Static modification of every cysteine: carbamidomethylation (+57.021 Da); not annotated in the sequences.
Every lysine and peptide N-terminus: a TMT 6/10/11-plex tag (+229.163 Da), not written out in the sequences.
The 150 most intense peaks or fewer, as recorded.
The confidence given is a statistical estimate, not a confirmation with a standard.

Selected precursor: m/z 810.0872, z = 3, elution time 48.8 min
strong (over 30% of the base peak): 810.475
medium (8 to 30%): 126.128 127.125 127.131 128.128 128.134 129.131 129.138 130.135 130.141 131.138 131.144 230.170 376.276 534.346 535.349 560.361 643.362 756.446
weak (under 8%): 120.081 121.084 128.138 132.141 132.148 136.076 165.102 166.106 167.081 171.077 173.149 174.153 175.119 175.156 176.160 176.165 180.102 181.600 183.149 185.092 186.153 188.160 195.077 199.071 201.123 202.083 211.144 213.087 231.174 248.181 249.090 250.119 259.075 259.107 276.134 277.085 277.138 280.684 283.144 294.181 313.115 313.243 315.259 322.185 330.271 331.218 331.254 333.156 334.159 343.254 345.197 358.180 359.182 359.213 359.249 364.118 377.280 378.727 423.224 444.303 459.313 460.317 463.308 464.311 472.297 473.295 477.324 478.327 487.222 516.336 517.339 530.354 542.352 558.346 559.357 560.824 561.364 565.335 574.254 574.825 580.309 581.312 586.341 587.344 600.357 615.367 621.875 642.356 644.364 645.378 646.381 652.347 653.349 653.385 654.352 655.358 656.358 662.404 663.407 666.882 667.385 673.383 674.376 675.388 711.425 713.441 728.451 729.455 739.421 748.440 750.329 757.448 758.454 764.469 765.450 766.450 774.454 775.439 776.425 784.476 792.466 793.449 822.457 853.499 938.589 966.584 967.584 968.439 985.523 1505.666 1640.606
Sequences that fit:
1. ELNGLPIM(ox)ESNYFDPSK | 99%
Modifications: oxidation on M8
Molecular formula: C103[13C]8H172N22[15N]2O34S
Calculated mass: 2427.2398 Da
Precursor mass error: +0.0 ppm
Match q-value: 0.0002
Peaks accounted for: 376.276 = y1, 463.308 = y2, 560.361 = y3, 280.684 = y3²⁺, 675.388 = y4, 822.457 = y5, 985.523 = y6, 359.213 = b1, 472.297 = b2, 586.341 = b3, 643.362 = b4, 756.446 = b5, 853.499 = b6, 966.584 = b7, 359.249 = y1-NH3, 542.352 = y3-H2O, 739.421 = b5-NH3, 331.218 = a1, 444.303 = a2, 558.346 = a3, 615.367 = a4, 728.451 = a5, 938.589 = a7, 358.180 = internal-PIM(ox), 364.118 = internal-M(ox)ES, 487.222 = internal-PIM(ox)E, 574.254 = internal-PIM(ox)ES, 120.081 = immonium F, 136.076 = immonium Y, 230.170 = cleaved tag, 126.128 = reporter ion, 127.125 = reporter ion, 127.131 = reporter ion, 128.128 = reporter ion, 128.134 = reporter ion, 128.138 = reporter ion, 129.131 = reporter ion, 129.138 = reporter ion, 130.135 = reporter ion, 130.141 = reporter ion, 131.138 = reporter ion, 131.144 = reporter ion, 121.084 = immonium F iso1, 132.141 = reporter ion iso1, 132.148 = reporter ion iso1, 231.174 = cleaved tag iso1, 359.182 = internal-PIM(ox) iso1, 377.280 = y1 iso1, 464.311 = y2 iso1, 561.364 = y3 iso1, 587.344 = b3 iso1, 644.364 = b4 iso1, 729.455 = a5 iso1, 757.448 = b5 iso1, 758.454 = b5 iso2, 967.584 = b7 iso1

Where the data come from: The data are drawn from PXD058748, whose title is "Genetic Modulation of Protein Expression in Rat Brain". The sample comes from Rattus norvegicus. Recorded for this sample: material: whole brain. Cleavage enzyme: trypsin. The instrument in this experiment was Orbitrap Fusion; ions were fragmented by HCD.